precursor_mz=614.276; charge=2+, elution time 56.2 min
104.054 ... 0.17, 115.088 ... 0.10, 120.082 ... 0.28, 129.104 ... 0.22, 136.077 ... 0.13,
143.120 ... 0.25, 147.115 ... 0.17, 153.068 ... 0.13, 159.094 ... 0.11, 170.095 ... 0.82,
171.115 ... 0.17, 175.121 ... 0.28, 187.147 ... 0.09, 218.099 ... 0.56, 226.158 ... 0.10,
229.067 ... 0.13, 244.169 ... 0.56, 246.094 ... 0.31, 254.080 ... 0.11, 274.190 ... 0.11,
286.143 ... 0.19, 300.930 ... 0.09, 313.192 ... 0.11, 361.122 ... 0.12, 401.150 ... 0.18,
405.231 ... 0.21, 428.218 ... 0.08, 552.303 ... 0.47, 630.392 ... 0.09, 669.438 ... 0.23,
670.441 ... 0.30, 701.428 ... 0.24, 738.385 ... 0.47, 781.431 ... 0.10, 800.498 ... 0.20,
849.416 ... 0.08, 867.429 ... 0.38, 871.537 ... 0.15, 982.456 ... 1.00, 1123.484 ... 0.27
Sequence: NMDEWFMVR
Conf.: firm
PTMs: none; Calculated monoisotopic mass: 1226.5212 Da; Explained intensity: 48%; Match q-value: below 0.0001; Observed mass: 1226.537 Da; Order not fixed by the main ion series: N1-M2
Marked peaks: Imm-M at 104.054; Imm-F at 120.082; Imm-W at 159.094; y1 at 175.121; a2 at 218.099; b2-NH3 at 229.067; b2 at 246.094; y2 at 274.190; b3 at 361.122; y3 at 405.231; y4 at 552.303; y5 at 738.385; y6-H2O at 849.416; y6 at 867.429; y7 at 982.456

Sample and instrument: Sample details: material: bacterial cells; medium: meat simulation medium; time: exponential growth phase. The peptides come from proteins digested with trypsin. Precursors were fragmented using HCD; instrument: Q Exactive HF-X.